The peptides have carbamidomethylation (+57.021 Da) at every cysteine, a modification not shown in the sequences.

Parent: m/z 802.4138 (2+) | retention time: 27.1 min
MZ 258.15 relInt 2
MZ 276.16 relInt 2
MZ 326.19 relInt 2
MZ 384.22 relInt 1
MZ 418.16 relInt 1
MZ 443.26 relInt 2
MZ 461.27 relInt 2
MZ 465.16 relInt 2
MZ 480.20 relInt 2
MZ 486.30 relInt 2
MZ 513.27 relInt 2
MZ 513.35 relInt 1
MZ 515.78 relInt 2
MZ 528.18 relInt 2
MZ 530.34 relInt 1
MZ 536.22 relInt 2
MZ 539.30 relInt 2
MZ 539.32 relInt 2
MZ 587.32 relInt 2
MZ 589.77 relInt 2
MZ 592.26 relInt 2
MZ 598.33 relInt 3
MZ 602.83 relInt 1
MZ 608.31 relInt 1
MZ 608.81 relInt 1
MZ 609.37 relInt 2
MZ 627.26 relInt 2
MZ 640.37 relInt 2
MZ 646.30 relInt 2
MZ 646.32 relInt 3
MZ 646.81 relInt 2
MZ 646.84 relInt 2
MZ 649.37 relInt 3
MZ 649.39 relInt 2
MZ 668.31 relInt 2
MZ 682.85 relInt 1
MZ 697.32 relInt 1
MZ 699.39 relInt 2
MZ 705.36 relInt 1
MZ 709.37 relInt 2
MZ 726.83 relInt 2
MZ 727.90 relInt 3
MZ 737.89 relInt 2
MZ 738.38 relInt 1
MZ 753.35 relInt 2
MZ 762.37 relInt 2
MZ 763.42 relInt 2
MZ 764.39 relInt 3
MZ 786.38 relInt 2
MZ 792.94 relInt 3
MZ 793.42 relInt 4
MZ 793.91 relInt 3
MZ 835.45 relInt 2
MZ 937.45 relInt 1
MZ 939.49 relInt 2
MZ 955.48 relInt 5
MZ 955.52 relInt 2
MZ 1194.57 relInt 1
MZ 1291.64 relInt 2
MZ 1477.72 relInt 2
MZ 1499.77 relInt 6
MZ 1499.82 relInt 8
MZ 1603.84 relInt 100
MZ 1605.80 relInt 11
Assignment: KLAPEETADYPIEK
Probability: 0.90
PTMs: none; Chemical formula: C72H114N16O25; Precursor mass error: -0.7 ppm; Bonds covered: 9 of 13; Observed mass: 1602.813 Da
Ions assigned: y2-H2O (258.15); y2 (276.16); y4 (486.30); b5 (539.32); b11(2+) (608.31); y11(2+) (646.30); y11(2+)+i (646.81); y5 (649.37); y13(2+) (738.38); y6 (764.39); parent-H2O(2+) (793.42); parent-NH3(2+) (793.91); b9-H2O (937.45); b9 (955.48); y10 (1194.57); y11 (1291.64); parent (1603.84)

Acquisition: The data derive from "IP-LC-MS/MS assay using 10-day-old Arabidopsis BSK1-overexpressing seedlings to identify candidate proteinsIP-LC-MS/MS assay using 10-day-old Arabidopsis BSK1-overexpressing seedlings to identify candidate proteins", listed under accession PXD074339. This sample is of Arabidopsis thaliana origin. Sample conditions: material: seedlings; time: 10 days; extract: anti-GFP immunoprecipitation. Digestion enzyme: trypsin. Instrument: timsTOF Pro (fragmentation by CID).